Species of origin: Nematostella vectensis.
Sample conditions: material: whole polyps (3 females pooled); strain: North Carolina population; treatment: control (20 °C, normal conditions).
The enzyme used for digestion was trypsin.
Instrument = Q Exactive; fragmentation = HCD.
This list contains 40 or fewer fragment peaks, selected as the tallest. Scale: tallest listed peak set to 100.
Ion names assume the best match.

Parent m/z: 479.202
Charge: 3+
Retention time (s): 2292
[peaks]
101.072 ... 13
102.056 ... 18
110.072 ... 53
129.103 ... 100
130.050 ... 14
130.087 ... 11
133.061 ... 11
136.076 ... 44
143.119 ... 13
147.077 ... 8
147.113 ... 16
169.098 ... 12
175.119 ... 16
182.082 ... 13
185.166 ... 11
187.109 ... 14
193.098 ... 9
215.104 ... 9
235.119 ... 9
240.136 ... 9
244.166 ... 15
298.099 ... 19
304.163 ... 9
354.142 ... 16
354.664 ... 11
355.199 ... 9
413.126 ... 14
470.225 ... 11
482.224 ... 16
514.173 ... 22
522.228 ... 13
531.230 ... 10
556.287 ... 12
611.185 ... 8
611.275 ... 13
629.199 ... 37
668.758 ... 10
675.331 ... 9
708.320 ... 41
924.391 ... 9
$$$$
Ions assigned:
  182.082 y1
  482.224 y4
  611.275 y5
  708.320 y6
  354.664 y6 2+
  924.391 y8
  531.230 y9 2+
  668.758 y11 2+
  215.104 b2
  522.228 y9-H2O 2+
  187.109 a2
  354.142 int. HTD
  355.199 int. PEK
  413.126 int. DC[Carbamidomethyl]H
  470.225 int. DPEK
  514.173 int. DC[Carbamidomethyl]HT
  102.056 imm(E)
  110.072 imm(H)
  136.076 imm(Y)
Possible sequences:
  VDC[Carbamidomethyl]HTDPEKDGY: 99%
Modifications: carbamidomethylation on C3
Chemical formula: C59H86N16O24S
Backbone bonds with an ion: 8 of 11
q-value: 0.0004
Protein's organism: Nematostella vectensis
Observed mass: 1434.584 Da